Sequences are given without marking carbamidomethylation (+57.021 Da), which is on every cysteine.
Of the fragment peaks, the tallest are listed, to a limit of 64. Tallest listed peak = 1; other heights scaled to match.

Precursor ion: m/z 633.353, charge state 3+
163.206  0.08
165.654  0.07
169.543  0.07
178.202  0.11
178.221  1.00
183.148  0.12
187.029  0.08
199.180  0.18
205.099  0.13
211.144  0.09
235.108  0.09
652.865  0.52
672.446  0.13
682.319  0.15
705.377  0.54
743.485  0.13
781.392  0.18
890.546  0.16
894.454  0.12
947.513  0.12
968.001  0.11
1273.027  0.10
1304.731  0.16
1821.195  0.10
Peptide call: FGLYLPLFK[GG]PSVSTSK (prob. 90%)
Modifications: a diglycine remnant of ubiquitin on K9
Formula: C91H140N20O24
Monoisotopic mass: 1897.0349 Da
Bonds covered: 4 of 15
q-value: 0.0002
Taxon: Homo sapiens
Order not shown by the fragments: F1-G2, L3-L5, P6-F8, P10-K16
Annotated peaks: y7 = 705.38; y11^2 = 652.87; y11 = 1304.73; b2 = 205.10; y8 = 947.51

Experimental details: This sample is of Homo sapiens origin. Recorded for this sample: strain: HEK293T; material: cells; extract: K-ε-GG ubiquitin remnant peptide enrichment. The protease used was trypsin. Spectra were recorded on Orbitrap Fusion Lumos using HCD fragmentation.